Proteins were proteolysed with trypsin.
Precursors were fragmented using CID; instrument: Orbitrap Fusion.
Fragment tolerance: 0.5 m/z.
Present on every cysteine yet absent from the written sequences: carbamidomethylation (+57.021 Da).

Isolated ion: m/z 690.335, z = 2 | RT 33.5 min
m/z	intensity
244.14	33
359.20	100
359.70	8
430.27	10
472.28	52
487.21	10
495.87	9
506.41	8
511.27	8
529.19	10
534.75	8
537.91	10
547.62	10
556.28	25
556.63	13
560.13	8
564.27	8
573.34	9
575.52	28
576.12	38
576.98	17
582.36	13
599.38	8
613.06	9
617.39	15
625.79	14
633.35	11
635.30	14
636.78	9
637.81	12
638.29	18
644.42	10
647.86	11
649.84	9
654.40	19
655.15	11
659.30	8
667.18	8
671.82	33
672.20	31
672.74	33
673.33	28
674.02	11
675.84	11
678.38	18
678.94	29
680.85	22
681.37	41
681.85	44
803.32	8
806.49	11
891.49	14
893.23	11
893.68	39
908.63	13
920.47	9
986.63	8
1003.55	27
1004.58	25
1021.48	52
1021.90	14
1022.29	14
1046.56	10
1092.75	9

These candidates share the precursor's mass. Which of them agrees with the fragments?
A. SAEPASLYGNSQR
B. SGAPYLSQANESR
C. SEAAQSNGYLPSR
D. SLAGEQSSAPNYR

C. Matched b and y ions per candidate: 1 for A, 4 for B, 11 for C and 1 for D.

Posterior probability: 0.99
What each peak is: y3+ or b4+ (359.20), y9+ (1021.48), y4+ (472.28), prec-H2O++ (681.37), y8+ (893.68), y2-H2O+ (244.14), b6-H2O+ (556.28), y5-H2O+ (617.39), y5+ (635.30), y11++ (582.36), y7+ (806.49), b5+ (487.21), y9++ (511.27)